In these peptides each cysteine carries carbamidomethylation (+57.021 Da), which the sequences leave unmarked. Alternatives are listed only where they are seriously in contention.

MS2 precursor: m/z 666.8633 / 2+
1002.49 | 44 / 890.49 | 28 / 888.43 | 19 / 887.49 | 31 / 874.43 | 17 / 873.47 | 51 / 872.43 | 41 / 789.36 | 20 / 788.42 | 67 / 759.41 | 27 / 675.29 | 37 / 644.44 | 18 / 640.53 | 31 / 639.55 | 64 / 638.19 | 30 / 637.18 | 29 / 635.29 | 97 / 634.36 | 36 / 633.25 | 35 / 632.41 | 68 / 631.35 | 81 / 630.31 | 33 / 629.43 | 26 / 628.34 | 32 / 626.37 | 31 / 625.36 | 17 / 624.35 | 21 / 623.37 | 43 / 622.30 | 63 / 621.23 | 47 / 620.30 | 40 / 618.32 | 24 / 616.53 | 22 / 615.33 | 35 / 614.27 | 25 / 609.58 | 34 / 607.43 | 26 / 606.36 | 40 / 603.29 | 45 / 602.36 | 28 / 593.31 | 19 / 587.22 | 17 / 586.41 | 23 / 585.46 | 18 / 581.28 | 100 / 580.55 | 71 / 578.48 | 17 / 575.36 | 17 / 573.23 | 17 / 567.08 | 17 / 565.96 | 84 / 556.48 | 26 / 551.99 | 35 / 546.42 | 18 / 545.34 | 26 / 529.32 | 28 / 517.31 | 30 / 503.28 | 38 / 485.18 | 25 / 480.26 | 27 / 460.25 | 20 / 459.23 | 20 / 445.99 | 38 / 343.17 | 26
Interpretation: AMKDVLGDKVEK
Confidence in the match: very high
Modifications: none | Chemical formula: C57H101N15O19S | Precursor mass error: +0.1 ppm | Intensity explained: 22% | Bond coverage: 8 of 11 | Observed mass: 1331.712 Da | Order taken from the database: K9-K12
Identified fragments:
y4: 503.28
a5: 517.31
b5: 545.34
y10++: 565.96
y5: 618.32
y11++: 631.35
y6: 675.29
y7: 788.42
y7 13C: 789.36
y8: 887.49
y8 13C: 888.43
y9: 1002.49

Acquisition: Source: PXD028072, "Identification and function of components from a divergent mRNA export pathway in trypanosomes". The sample was sourced from Trypanosoma cruzi Dm28c. Recorded for this sample: strain: Dm28c; genotype: wild type. The proteins were cleaved with trypsin. MS instrument: LTQ Orbitrap XL ETD. Fragment m/z values are accurate only to about 0.5.